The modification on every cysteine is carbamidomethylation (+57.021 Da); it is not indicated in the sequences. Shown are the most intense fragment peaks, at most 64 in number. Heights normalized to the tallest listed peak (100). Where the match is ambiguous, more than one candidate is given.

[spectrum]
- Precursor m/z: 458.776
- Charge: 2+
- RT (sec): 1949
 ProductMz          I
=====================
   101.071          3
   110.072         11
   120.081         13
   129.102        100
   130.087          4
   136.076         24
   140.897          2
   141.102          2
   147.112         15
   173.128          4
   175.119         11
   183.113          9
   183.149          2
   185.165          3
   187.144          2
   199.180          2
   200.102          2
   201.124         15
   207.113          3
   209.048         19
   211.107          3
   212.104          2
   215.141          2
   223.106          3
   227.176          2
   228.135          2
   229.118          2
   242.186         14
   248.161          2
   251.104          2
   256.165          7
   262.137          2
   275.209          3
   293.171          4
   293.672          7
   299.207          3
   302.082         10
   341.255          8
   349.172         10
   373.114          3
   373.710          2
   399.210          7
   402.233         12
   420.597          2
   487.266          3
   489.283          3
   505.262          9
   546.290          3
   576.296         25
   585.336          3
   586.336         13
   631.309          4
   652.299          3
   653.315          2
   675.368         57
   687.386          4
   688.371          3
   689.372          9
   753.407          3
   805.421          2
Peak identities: y_1-H2O 129.102, y_1-NH3 130.087, y_1 147.112, internal VAG 228.135, b_2 242.186, y_2 262.137, internal KVA 299.207, b_3 341.255, y_3 349.172, y_8^2 402.233, y_5 505.262, y_6 576.296, y_7 675.368, b_8-NH3 753.407
Peptide: LKVAGVSDK, 99%
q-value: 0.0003
Organism: Liquorilactobacillus hordei
Measured neutral mass: 915.537 Da

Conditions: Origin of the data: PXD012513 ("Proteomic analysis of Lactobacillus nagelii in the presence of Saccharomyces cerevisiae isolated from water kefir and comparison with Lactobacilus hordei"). The enzyme used for digestion was trypsin. Acquisition details: instrument Q Exactive HF, fragmentation HCD.